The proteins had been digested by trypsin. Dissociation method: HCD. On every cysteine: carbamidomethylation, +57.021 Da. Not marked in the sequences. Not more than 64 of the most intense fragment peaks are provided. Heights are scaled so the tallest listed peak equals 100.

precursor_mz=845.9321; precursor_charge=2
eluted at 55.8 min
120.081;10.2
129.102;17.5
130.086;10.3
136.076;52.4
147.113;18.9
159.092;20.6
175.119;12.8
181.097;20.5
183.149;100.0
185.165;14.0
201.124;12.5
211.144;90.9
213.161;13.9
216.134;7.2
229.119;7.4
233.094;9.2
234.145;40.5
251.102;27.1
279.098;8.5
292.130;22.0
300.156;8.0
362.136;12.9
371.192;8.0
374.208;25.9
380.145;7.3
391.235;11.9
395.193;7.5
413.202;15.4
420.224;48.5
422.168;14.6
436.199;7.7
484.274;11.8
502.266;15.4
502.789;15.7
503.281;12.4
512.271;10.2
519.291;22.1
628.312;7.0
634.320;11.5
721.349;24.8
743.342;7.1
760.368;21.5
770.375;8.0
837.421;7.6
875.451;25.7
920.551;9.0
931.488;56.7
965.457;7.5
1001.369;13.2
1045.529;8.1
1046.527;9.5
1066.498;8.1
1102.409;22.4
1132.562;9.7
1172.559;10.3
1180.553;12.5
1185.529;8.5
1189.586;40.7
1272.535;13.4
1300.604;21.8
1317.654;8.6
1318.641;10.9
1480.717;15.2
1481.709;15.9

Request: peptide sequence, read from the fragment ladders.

The precursor, m/z 845.9321 with charge state 2+, has neutral mass 1689.850 Da.

y ions in order from the C-terminus, measured from water plus a proton (19.018):
y1 147.113: +128.095 = K
y2 234.145: +87.032 = S
y3 420.224: +186.079 = W
y4 519.291: +99.067 = V
y5 634.320: +115.029 = D
y6 721.349: +87.029 = S
y8 931.488: +210.139 = a gap that could be L/I + P
y9 1045.529: +114.041 = N
y10 1132.562: +87.033 = S
y11 1189.586: +57.024 = G
y12 1317.654: +128.068 = Q
y13 1480.717: +163.063 = Y
Gap between the last y ion and the whole peptide (MH+): 210.14 = a gap that could be L/I + P

Stepping through the b ions from the N-terminus, beginning from a proton (1.007):
b2 211.144: +210.137 = a gap that could be L/I + P
b3 374.208: +163.064 = Y
b4 502.266: +128.058 = Q
b 760.368: +258.102 = maybe E + E
b 1172.559: +412.191 = a stretch that the mass alone does not identify

That gives [210.137]YQGSN[210.139]SDVWSK; these steps do not settle the rest.

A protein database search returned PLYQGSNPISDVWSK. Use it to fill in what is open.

PL accounts for the 210.137 gap (calc. 210.137).
PI accounts for the 210.139 gap (calc. 210.137).
Peptide mass: 1689.836 Da (calculated).

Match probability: 99%
Identified fragments: y(1)-H2O+ = 129.10, y(1)-NH3+ = 130.09, imm Y = 136.08, y(1)+ = 147.11, imm W = 159.09, a(2)+ = 183.15, int(IS) = 201.12, b(2)+ = 211.14, y(2)-H2O+ = 216.13, y(2)+ = 234.15, int(YQ) = 292.13, b(3)+ = 374.21, int(PISD) = 413.20, y(3)+ = 420.22, b(4)+ = 502.27, int(PISDV) = 512.27, y(4)+ = 519.29, b(6)-H2O+ = 628.31, y(5)+ = 634.32, y(6)+ = 721.35, b(7)-NH3+ = 743.34, b(7)+ = 760.37, precursor-NH3++ = 837.42, y(8)+ = 931.49, y(9)+ = 1045.53, y(9)+ isotope = 1046.53, y(10)+ = 1132.56, b(11)+ = 1172.56, y(11)+ = 1189.59, y(12)+ = 1317.65, y(13)+ = 1480.72, y(13)+ isotope = 1481.71